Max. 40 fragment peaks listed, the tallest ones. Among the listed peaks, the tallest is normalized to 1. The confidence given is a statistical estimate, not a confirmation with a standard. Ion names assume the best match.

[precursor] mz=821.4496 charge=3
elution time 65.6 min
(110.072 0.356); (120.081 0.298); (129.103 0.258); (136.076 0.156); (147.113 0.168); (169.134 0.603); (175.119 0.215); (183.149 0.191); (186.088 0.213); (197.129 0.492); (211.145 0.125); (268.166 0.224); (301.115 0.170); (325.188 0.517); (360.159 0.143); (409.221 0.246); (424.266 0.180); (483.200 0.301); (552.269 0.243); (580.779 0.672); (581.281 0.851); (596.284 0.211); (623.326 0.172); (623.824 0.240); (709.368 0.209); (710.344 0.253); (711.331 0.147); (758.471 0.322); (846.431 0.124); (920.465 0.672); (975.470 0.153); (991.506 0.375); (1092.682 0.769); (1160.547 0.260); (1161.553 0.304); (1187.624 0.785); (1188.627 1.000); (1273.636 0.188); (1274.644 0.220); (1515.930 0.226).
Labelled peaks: 147.113 y1 | 1092.682 y10 | 1515.930 y14 | 758.471 y14++ | 186.088 b2 | 301.115 b3 | 129.103 y1-H2O | 325.188 int(PVQ) | 360.159 int(MLD) | 110.072 imm. H
Potential peptides:
1) ANDSTMLDVPVQVPHSVLLSLVK (uncertain, 60%)
Measured neutral mass: 2461.327 Da

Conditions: Enzyme used for proteolysis: trypsin. Precursors were fragmented using HCD.